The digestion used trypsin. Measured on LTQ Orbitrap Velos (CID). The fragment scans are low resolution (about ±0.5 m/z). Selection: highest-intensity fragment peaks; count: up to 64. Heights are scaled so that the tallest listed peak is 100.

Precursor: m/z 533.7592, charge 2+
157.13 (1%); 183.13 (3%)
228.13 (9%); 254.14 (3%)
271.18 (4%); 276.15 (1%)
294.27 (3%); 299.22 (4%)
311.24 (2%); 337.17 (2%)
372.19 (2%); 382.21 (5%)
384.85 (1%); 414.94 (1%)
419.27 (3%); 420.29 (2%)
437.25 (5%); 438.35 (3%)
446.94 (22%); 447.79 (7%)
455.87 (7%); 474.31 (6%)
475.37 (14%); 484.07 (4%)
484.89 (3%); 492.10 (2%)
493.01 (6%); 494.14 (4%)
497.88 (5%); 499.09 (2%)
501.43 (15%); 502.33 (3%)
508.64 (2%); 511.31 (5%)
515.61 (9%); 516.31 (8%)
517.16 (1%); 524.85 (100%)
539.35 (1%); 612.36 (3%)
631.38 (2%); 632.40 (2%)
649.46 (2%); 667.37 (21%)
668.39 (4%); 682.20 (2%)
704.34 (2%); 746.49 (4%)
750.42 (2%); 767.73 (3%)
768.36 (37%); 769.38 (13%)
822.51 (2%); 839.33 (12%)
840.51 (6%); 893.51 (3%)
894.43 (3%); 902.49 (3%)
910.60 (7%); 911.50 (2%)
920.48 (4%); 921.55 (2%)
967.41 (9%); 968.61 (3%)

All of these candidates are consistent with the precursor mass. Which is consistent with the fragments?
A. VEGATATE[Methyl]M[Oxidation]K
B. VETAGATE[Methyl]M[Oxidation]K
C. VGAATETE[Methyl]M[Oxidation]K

Final answer: C, VGAATETE[Methyl]M[Oxidation]K.

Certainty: 90%
Peak assignments:
ion	m/z
y2	294.27
y3	437.25
y5	667.37
y6	768.36
y7	839.33
y8	910.60
y8(2+)	455.87
y9	967.41
b3	228.13
b4	299.22
b9	920.48
y3-H2O	419.27
y8-NH3	893.51
y8-H2O(2+)	446.94
y9-H2O(2+)	475.37
b5-H2O	382.21
b6-H2O	511.31
b7-H2O	612.36
b9-H2O	902.49
a4	271.18
a6	501.43
parent-H2O(2+)	524.85
y5+i	668.39
y6+i	769.38
y7+i	840.51
y8+i	911.50
b9+i	921.55